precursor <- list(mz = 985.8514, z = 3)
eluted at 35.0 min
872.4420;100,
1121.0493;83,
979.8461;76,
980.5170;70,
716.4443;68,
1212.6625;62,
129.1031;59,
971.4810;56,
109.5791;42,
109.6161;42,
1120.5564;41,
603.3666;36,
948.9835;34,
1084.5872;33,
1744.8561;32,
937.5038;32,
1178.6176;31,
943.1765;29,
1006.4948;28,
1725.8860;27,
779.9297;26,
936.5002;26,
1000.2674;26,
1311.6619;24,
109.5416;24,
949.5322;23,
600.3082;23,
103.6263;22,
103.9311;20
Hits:
  ERAKDELEIKPFTSHDDLDIPAFLR (90%)
Modifications: none; Matched intensity: 60%; Bond coverage: 9 of 24; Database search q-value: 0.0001; Protein match: Cell division protein FtsZ (ftsZ, A0A1M6CE60); Residues the ladder does not order: E1-D5, E6-E8, P11-S14, H15-D16, L18-D19, P21-R25
Identified fragments:
872.4420;100 = y15^2+,
1121.0493;83 = b19^2+ iso1,
979.8461;76 = prec-18^3+,
980.5170;70 = ?,
716.4443;68 = y6,
1212.6625;62 = b10,
129.1031;59 = ?,
971.4810;56 = b8,
109.5791;42 = ?,
109.6161;42 = ?,
1120.5564;41 = b19^2+,
603.3666;36 = y5,
948.9835;34 = b16^2+,
1084.5872;33 = ?,
1744.8561;32 = ?,
937.5038;32 = ?,
1178.6176;31 = y20^2+,
943.1765;29 = ?,
1006.4948;28 = b17^2+,
1725.8860;27 = y15-18,
779.9297;26 = ?,
936.5002;26 = y16^2+,
1000.2674;26 = ?,
1311.6619;24 = y11,
109.5416;24 = ?,
949.5322;23 = ?,
600.3082;23 = b5,
103.6263;22 = ?,
103.9311;20 = ?

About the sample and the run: The biological source of the sample is Desulfofundulus sp. TPOSR. Conditions of this sample: strain: TPOSR (DSM 110707); genome: GCF_011393055.1; material: cells; treatment: lactate (20 mM) as electron donor; time: mid-exponential phase. The proteins had been digested by trypsin. These are HCD spectra acquired on Orbitrap Exploris 480.